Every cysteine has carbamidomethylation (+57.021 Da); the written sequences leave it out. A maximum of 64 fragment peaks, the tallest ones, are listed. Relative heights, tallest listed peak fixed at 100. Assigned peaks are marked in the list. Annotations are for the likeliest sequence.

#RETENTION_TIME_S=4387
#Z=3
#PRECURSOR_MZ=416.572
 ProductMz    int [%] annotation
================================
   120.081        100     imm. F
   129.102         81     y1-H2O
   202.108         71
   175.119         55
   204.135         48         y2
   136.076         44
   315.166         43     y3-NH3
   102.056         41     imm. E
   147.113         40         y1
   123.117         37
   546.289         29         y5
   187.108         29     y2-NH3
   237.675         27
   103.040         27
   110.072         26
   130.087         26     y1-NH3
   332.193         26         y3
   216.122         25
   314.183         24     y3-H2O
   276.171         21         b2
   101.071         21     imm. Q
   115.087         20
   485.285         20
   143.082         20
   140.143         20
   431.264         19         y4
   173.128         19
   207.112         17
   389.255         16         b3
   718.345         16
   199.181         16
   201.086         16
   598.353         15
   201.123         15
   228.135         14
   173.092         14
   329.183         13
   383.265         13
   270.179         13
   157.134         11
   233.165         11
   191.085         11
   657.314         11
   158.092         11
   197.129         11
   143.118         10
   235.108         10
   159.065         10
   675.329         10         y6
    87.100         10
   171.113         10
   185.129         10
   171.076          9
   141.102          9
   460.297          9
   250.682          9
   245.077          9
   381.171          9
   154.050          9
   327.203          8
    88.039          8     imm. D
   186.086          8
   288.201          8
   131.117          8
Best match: FKLIAEDVQGK, 99%
Calculated mass: 1246.6921 Da
Explained intensity: 42%
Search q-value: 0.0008
Protein match: Small ribosomal subunit protein eS1 (rps-3A, P48154)
Location: 82-92
Protein's organism: Caenorhabditis elegans
Observed mass: 1246.694 Da
Residues the ladder does not order: F1-K2, I4-A5

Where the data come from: Species listed for the study: Caenorhabditis elegans and Homo sapiens. Protease used: trypsin. The measurements used Q Exactive HF as the mass spectrometer and HCD for fragmentation.